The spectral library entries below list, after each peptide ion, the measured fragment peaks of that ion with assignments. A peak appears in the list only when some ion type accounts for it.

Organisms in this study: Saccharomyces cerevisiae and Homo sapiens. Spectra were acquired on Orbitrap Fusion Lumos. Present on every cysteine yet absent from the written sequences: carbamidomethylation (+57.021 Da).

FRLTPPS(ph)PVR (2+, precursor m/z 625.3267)
576.341 / 1000 <precursor-H3PO4++>
781.439 / 82 <b7-H3PO4>
371.242 / 77 <y3>
175.120 / 45 <y1>
634.370 / 32 <y6-H3PO4>
518.311 / 32 <b4>
848.503 / 29 <y8-H3PO4>
287.152 / 25 <b2-NH3>
977.562 / 19 <b9-H3PO4>
304.178 / 17 <b2>
732.349 / 15 <y6>
735.419 / 12 <y7-H3PO4>
How sure: very high